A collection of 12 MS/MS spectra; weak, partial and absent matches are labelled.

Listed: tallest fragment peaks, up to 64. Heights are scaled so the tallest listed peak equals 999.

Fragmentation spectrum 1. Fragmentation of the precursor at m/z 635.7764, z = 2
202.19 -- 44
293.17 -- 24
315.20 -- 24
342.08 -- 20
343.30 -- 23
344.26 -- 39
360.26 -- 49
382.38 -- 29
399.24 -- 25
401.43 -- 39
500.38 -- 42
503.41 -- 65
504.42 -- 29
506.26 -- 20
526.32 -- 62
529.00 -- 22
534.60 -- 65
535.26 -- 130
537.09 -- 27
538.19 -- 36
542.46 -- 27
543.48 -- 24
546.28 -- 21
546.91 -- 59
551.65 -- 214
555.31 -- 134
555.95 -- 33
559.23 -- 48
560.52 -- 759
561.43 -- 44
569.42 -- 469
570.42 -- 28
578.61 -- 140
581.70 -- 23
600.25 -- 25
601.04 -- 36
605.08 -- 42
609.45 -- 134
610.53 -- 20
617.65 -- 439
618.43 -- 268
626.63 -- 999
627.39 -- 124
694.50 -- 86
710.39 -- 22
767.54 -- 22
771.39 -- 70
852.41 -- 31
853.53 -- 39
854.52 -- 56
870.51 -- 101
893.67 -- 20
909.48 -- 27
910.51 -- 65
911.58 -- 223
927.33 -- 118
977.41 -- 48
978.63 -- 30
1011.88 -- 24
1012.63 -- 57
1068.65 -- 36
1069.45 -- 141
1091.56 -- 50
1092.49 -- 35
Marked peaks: -
Match: not identified

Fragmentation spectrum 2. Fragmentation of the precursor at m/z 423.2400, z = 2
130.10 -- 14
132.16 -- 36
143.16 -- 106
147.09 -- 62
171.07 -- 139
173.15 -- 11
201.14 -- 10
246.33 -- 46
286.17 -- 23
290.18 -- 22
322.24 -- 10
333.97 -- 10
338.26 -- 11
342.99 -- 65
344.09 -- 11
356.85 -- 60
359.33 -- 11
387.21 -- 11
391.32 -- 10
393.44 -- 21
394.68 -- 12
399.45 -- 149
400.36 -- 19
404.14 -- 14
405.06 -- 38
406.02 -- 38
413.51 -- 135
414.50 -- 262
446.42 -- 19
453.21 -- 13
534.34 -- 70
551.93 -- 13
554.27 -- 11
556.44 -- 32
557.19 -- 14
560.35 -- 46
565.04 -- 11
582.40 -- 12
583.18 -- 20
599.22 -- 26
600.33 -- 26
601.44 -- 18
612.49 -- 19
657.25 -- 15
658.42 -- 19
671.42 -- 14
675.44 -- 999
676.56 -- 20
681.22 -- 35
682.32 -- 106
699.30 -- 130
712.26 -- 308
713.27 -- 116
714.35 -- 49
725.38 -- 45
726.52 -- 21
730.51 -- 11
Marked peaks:
  147.09 y1
  246.33 y2
  560.35 y5
  675.44 y6
  171.07 b2
  286.17 b3
  699.30 b7
  583.18 b6-NH3
  681.22 b7-H2O
  682.32 b7-NH3
  143.16 a2
  414.50 parent-H2O^2
  676.56 y6 M+1
Match: GLN(deam)NSIVK
Est. probability: 98%
Modifications: deamidation on N3; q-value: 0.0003

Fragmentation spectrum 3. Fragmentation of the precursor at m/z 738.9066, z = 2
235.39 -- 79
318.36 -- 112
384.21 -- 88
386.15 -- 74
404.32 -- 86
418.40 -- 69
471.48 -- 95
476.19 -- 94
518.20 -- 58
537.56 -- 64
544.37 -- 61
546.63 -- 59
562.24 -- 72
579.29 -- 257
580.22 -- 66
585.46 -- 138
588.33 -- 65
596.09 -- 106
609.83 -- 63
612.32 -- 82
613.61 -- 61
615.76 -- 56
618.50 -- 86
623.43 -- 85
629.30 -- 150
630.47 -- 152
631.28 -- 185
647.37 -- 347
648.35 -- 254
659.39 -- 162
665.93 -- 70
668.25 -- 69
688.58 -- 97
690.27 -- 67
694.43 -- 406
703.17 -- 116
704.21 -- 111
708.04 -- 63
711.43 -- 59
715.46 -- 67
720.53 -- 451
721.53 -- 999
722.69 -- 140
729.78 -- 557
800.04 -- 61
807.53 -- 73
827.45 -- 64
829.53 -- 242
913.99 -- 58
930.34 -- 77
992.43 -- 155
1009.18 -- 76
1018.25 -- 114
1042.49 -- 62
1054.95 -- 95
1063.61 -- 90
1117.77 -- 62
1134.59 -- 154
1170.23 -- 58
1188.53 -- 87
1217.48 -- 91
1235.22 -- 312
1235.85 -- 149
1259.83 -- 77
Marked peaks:
  588.33 y6
  659.39 y7
  829.53 y9
  992.43 y10
  1063.61 y11
  1134.59 y12
  1235.85 y13
  618.50 y13^2
  1188.53 b12
  1259.83 b13
  630.47 b6-H2O
  631.28 b6-NH3
  386.15 a4
  729.78 parent-H2O^2
Match: IQTAAYGIAEVAAAK
Est. probability: 99%
Modifications: none; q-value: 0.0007

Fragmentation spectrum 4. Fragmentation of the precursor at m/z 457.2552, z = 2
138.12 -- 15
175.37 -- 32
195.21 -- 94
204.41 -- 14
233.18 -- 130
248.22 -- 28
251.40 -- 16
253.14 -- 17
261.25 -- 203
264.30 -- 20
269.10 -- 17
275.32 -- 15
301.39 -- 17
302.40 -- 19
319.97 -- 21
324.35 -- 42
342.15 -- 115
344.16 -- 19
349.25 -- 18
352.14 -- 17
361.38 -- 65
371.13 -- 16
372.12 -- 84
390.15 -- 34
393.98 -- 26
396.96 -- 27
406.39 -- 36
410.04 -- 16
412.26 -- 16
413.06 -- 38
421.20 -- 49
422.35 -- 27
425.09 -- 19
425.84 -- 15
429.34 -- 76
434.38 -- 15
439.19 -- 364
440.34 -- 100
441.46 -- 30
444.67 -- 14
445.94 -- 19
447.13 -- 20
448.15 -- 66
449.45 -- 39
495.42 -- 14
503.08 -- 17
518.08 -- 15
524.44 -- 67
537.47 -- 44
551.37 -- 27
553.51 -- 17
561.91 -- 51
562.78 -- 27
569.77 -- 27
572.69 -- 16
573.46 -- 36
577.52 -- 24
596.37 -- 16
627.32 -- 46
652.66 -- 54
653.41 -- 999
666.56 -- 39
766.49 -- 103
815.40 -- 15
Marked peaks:
  248.22 y2
  361.38 y3
  524.44 y4
  653.41 y5
  766.49 y6
  261.25 b2
  390.15 b3
  666.56 b5
  372.12 b3-H2O
  233.18 a2
Match: FLQ(deam)YLTK
Est. probability: 98%
Modifications: deamidation on Q3; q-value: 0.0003

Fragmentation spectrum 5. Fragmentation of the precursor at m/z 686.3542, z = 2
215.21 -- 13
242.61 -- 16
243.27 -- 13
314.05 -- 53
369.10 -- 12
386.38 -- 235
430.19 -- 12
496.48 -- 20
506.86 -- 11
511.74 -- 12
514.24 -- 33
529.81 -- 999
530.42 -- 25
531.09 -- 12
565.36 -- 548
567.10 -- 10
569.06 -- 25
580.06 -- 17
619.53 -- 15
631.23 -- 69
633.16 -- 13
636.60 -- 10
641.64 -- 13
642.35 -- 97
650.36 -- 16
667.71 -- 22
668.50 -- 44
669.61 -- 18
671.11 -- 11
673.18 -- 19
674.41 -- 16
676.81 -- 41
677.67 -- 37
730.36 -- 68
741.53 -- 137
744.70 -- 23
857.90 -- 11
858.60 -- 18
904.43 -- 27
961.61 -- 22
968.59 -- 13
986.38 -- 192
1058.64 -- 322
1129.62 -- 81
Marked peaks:
  386.38 y4
  514.24 y5
  642.35 y6
  741.53 y7
  904.43 y8
  961.61 y9
  1058.64 y10
  529.81 y10^2
  1129.62 y11
  565.36 y11^2
  314.05 b3
  631.23 b6
  730.36 b7
  986.38 b9
Match: VE(me)APGYVQQPGGR
Est. probability: 90%
Modifications: methylation on E2; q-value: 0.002

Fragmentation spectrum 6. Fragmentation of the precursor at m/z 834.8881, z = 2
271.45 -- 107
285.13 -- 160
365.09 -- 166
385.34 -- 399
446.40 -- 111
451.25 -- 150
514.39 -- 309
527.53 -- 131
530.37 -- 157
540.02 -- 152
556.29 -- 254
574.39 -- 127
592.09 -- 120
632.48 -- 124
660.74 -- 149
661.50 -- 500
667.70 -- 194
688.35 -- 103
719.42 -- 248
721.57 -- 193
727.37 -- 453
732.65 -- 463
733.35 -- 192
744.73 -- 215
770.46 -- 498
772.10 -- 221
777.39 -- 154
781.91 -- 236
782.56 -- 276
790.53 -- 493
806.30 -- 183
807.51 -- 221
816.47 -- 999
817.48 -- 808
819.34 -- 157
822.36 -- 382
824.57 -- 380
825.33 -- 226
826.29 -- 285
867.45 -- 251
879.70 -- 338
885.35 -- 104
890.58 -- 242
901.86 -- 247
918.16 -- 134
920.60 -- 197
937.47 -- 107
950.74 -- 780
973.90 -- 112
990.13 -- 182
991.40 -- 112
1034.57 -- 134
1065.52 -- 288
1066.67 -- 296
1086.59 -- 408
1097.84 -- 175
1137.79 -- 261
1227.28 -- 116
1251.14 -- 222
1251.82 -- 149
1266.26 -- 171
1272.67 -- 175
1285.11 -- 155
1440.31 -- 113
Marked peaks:
  385.34 y3
  514.39 y4
  661.50 y5
  732.65 y6
  879.70 y7
  950.74 y8
  1065.52 y9
  1251.82 y10
  727.37 y12^2
  719.42 b6
  790.53 b7
  937.47 b8
  285.13 b3-H2O
  920.60 b8-NH3
  826.29 parent-H2O^2
Match: TNSN(deam)WDAFAFEPIR
Est. probability: 95%
Modifications: deamidation on N4; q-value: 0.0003

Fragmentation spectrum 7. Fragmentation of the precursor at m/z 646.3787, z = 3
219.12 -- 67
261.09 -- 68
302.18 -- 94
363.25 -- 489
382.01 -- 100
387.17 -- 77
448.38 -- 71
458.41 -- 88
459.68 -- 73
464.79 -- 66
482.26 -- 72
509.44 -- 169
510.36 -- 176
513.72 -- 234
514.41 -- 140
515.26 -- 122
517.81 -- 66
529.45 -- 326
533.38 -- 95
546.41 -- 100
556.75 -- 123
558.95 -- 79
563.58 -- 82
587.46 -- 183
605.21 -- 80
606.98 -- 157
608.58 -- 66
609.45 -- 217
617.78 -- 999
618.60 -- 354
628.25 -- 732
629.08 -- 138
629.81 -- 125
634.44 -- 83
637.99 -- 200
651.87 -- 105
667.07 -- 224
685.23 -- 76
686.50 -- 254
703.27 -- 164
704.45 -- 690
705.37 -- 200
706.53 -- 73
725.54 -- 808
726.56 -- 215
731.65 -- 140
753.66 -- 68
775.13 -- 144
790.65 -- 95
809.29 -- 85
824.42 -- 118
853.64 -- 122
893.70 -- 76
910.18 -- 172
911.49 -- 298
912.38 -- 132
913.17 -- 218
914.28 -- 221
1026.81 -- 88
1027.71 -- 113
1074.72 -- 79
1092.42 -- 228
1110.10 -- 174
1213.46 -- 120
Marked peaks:
  387.17 y3
  458.41 y4
  529.45 y5
  628.25 y6
  725.54 y7
  363.25 y7^2
  853.64 y8
  617.78 y12^2
  667.07 y13^2
  775.13 y15^2
  605.21 b6
  704.45 b7
  914.28 b9
  1027.71 b10
  514.41 b10^2
  606.98 b12^2
  731.65 b15-H2O^2
  629.08 y6 M+1
  705.37 b7 M+1
  726.56 y7 M+1
Match: AGLFN(deam)TVPIIGQPVAAVLR
Est. probability: 65%
Competing matches: AGLFNTVPIIGQ(deam)PVAAVLR, 25%
Localization is not certain.

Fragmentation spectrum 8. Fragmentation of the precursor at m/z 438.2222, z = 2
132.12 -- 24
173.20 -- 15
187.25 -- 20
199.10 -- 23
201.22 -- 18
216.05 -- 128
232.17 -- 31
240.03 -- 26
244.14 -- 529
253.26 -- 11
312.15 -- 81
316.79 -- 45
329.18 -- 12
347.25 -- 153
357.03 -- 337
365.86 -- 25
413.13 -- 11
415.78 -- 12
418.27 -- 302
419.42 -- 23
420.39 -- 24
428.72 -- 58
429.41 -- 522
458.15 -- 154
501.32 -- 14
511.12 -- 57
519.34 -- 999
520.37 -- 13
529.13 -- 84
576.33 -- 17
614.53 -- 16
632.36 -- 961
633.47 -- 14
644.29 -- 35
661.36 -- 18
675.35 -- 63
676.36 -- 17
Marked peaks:
  232.17 y2
  347.25 y3
  418.27 y4
  519.34 y5
  632.36 y6
  316.79 y6^2
  244.14 b2
  357.03 b3
  458.15 b4
  529.13 b5
  644.29 b6
  216.05 a2
  429.41 parent-H2O^2
  419.42 y4 M+1
  520.37 y5 M+1
  633.47 y6 M+1
Match: GWITAN(deam)GR
Est. probability: 99%
Modifications: deamidation on N6; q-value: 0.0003

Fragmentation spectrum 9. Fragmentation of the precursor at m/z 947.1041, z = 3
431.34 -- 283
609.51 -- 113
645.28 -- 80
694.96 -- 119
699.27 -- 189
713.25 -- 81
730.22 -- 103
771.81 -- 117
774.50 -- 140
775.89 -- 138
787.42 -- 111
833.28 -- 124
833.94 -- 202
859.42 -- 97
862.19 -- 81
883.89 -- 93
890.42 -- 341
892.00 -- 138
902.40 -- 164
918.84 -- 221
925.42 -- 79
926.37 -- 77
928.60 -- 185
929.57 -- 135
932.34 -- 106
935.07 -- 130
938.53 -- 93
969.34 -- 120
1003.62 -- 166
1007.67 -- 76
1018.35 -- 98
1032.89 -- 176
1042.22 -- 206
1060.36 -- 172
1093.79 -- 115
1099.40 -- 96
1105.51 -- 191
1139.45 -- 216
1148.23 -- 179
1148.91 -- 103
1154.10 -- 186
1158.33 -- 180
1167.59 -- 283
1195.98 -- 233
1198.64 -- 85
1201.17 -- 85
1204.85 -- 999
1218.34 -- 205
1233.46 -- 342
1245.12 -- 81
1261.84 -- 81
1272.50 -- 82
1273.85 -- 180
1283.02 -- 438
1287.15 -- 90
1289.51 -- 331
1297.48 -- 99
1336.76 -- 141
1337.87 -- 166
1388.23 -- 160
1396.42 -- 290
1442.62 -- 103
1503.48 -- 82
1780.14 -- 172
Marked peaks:
  431.34 y4
  730.22 y6
  787.42 y7
  902.40 y8
  1003.62 y9
  1060.36 y10
  1336.76 y12
  775.89 y14^2
  932.34 y18^2
  699.27 b6
  1105.51 b10
  1218.34 b11
  1289.51 b12
  645.28 b12^2
  694.96 b13^2
  1503.48 b14
  833.94 b15^2
  890.42 b16^2
  918.84 b17^2
  969.34 b18^2
  1148.91 b21^2
  1204.85 b22^2
  1233.46 b23^2
  1283.02 b24^2
Match: C(pyrocam)SHFPSDYGALAVDYLGTDGWIGVQK
Est. probability: 60%

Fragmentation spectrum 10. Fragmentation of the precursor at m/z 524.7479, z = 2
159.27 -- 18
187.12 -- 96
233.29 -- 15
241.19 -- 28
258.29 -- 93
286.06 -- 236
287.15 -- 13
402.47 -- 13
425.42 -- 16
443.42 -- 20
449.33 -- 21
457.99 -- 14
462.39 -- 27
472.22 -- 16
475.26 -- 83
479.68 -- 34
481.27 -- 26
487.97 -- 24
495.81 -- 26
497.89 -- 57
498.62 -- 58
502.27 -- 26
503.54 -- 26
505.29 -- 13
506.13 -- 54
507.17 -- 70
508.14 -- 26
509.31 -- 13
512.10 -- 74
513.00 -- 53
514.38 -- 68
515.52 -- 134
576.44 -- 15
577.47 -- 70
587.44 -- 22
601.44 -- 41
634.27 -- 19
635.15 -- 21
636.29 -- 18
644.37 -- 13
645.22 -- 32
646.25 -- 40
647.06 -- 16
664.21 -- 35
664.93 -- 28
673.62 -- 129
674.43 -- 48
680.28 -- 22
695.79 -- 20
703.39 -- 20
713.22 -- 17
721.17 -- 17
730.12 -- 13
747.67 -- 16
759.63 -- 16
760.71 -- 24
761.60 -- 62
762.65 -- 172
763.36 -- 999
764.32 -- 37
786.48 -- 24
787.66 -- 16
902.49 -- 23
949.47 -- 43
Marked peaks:
  462.39 y3
  577.47 y4
  763.36 y5
  949.47 y6
  475.26 y6^2
  286.06 b2
  587.44 b4
  902.49 b6
  258.29 a2 or y2-H2O
  515.52 parent-H2O^2
  764.32 y5 M+1
Match: VWWDWQ(deam)K
Est. probability: 95%
Modifications: deamidation on Q6; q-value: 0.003

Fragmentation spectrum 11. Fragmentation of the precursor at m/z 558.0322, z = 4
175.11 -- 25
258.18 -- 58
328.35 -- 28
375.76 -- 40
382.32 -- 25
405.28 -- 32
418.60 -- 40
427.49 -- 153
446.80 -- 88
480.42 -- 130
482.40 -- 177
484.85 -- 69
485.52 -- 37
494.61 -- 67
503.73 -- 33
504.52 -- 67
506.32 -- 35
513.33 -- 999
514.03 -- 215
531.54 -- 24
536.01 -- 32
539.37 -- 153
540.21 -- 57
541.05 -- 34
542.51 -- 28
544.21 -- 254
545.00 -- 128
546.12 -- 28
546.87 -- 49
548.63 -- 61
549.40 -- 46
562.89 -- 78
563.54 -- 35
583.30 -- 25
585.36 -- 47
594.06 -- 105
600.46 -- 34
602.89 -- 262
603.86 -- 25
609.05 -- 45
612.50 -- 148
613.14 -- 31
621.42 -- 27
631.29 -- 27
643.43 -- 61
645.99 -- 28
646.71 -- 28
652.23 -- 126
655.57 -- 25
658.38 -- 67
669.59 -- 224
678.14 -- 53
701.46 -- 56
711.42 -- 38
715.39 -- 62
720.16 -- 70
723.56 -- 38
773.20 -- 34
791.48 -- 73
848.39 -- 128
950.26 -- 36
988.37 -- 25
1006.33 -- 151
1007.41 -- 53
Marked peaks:
  175.11 y1
  482.40 y4
  427.49 y7^2
  513.33 y9^2
  562.89 y10^2
  612.50 y11^2
  669.59 y12^2
  480.42 y13^3
  258.18 b2
  405.28 b3
  506.32 b4
  791.48 b7
  1006.33 b9
  602.89 b11^2
  652.23 y18-H2O^3
  544.21 b10-H2O^2
  594.06 b11-H2O^2
  446.80 y12^3 or b8^2
  1007.41 b9 M+1
Match: AWM(ox)TN(deam)GITNVVGDNTRPPLR
Est. probability: 95%
Modifications: oxidation on M3 and deamidation on N5; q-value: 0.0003

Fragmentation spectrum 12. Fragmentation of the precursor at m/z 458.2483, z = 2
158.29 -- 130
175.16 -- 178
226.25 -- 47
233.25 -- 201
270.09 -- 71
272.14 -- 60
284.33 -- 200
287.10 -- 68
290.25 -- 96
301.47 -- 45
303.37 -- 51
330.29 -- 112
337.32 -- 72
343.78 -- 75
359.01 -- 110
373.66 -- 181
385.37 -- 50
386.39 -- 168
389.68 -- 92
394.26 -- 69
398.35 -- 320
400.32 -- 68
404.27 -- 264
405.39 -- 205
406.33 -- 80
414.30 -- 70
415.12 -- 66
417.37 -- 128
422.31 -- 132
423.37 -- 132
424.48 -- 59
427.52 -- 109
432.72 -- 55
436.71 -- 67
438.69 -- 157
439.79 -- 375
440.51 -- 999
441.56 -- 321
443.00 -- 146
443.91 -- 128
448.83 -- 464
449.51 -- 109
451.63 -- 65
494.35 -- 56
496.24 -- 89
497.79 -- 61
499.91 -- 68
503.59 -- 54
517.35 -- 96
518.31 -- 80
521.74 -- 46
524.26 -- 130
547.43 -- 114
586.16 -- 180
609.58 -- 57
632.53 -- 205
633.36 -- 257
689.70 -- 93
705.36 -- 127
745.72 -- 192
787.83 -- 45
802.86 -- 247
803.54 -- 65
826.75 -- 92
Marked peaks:
  175.16 y1
  290.25 y2
  632.53 y5
  745.72 y6
  373.66 y6^2
  284.33 b3
  398.35 b4
  158.29 y1-NH3
  494.35 b5-NH3
  609.58 b6-NH3
  448.83 parent-H2O^2
Match: LGININ(deam)DR
Est. probability: 75%
Competing matches: LGIN(deam)INDR, 25%
Localization is not certain.

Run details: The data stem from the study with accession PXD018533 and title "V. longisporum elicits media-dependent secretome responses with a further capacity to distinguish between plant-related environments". The sample derives from Verticillium longisporum. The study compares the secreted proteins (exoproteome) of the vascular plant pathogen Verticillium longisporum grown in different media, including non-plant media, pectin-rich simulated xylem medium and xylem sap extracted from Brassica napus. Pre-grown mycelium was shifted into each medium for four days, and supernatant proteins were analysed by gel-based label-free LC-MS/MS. The sample: strain: Vl43; material: culture supernatant (exoproteome); medium: simulated xylem medium; time: 4 days in test medium after 4 days pre-culture. Enzyme: trypsin. Measured on LTQ Orbitrap Velos (CID). Fragment m/z values are accurate only to about 0.5.